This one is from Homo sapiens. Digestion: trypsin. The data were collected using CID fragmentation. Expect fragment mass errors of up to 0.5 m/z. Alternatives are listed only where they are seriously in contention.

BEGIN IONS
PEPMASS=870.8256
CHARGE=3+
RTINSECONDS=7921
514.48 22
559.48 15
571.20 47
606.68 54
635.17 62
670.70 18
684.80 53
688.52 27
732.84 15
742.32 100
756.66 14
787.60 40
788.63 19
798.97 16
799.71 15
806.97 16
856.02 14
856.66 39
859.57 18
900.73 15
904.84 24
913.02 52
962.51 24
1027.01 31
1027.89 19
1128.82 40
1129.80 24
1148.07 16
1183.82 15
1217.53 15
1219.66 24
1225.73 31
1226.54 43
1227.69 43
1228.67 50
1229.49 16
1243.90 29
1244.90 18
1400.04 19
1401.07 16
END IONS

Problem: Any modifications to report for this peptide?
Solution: Yes. To be listed: a TMTpro tag on the N-terminus.

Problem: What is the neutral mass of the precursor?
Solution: 2609.455 Da, the result of (m/z minus 1.00728) times 3.

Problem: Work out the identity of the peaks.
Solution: 559.48 -> y5+, 688.52 -> y6+, 787.60 -> y7+, 900.73 -> y8+, 1128.82 -> y10+, 1243.90 -> y11+, 1400.04 -> y13+, 514.48 -> b7++, 571.20 -> b8++, 606.68 -> b9++, 635.17 -> b10++, 684.80 -> b11++, 742.32 -> b12++, 798.97 -> b13++, 856.02 -> b14++, 962.51 -> b16++, 1027.01 -> b17++, 1148.07 -> b19++, 670.70 -> y6-H2O+, 788.63 -> y7+ isotope, 1129.80 -> y10+ isotope, 1244.90 -> y11+ isotope, 1401.07 -> y13+ isotope

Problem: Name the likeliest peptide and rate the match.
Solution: [TMTpro]-RPGLEGLLAGVDNNLVELEAAR
Probability: 0.99

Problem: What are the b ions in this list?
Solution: b7, b8, b9, b10, b11, b12, b13, b14, b16, b17 and b19.

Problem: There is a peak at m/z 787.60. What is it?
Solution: m/z 787.60 is identified as y7+, representing the last 7 residues (VELEAAR), charge 1+.

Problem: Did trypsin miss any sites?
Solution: None were missed.